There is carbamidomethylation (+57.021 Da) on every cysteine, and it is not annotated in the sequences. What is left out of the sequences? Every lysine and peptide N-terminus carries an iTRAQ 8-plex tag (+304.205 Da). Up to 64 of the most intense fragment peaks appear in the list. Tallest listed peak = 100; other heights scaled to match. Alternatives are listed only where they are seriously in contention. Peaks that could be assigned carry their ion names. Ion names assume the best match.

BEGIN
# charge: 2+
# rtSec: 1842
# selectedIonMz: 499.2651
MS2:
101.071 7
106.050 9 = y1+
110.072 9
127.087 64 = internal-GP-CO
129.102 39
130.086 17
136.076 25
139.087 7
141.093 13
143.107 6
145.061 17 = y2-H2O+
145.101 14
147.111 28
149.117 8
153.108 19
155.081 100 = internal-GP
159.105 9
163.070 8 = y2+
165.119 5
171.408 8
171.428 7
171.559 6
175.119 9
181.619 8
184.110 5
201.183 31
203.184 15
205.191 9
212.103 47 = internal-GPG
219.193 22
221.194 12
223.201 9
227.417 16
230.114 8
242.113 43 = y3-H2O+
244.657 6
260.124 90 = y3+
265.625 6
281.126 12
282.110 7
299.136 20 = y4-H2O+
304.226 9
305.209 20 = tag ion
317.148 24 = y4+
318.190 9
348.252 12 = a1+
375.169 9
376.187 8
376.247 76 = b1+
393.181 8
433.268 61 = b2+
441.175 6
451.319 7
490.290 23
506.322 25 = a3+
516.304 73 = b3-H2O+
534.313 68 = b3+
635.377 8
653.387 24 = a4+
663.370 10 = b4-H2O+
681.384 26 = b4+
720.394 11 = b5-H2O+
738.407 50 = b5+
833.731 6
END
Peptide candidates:
1. AGTFGPGS, probability 99%
Calculated mass: 996.5183 Da; Share of listed intensity explained: 64%; Bond coverage: 7 of 7; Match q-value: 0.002; Protein's organism: Capra hircus; Measured neutral mass: 996.516 Da

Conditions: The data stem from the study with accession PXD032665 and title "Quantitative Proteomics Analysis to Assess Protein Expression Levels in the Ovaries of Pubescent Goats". This sample is of Capra hircus origin. The sample: strain: Anhui white goat; material: ovary; itraq mix: prepubertal and pubertal ovaries. Proteins were subjected to digestion with trypsin. Mass spectrometer: Q Exactive HF.